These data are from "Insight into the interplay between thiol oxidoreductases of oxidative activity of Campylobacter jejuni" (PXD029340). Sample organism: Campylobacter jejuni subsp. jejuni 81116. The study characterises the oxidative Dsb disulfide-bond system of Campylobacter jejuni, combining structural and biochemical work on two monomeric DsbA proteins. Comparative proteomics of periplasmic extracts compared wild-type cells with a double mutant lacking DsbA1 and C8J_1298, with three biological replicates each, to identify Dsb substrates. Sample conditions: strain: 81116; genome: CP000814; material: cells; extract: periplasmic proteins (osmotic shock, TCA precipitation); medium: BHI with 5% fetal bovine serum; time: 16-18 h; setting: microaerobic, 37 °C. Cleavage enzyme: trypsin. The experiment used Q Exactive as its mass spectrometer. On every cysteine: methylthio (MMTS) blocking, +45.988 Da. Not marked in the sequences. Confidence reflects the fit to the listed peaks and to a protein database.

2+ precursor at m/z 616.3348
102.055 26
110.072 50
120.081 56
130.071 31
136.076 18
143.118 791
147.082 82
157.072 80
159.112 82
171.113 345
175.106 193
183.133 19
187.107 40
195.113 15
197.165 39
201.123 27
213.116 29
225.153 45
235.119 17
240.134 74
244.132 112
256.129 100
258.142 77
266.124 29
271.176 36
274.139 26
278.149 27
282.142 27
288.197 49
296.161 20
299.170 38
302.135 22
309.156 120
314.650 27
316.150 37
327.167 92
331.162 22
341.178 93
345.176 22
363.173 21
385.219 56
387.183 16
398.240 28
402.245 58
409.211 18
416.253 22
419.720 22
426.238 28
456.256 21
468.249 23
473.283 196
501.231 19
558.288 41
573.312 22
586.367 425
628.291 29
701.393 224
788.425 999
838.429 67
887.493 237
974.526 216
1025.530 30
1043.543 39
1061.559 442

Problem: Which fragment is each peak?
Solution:
a2: 143.118
int(SV-CO): 159.112
b2: 171.113
int(SV): 187.107
int(IS): 201.123
b3-H2O: 240.134
int(SSV-H2O): 256.129
b3: 258.142
y2-NH3: 271.176
int(SSV): 274.139
int(IAN): 299.170
int(VSD): 302.135
int(SDI): 316.150
b4-H2O: 327.167
b4: 345.176
y3-NH3: 385.219
y3: 402.245
b5-H2O: 426.238
y4-NH3: 456.256
y4: 473.283
y5: 586.367
b7-H2O: 628.291
y6: 701.393
y7: 788.425
y8: 887.493
y9: 974.526
y10-H2O: 1043.543
y10: 1061.559

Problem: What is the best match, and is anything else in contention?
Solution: GISSVSDIANLR
Confidence: 99%

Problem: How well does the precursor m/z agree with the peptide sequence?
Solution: Theoretical m/z = 616.3357, thus error = -1.4 ppm.

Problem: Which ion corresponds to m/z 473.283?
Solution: The signal at m/z 473.283 is annotated y4: the last 4 residues (ANLR), charge 1+.

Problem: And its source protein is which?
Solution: succinate dehydrogenase (CHQ01_02835, A0A5T2BPV7), residues 217 to 228; it is shared, with other genes numbering 23.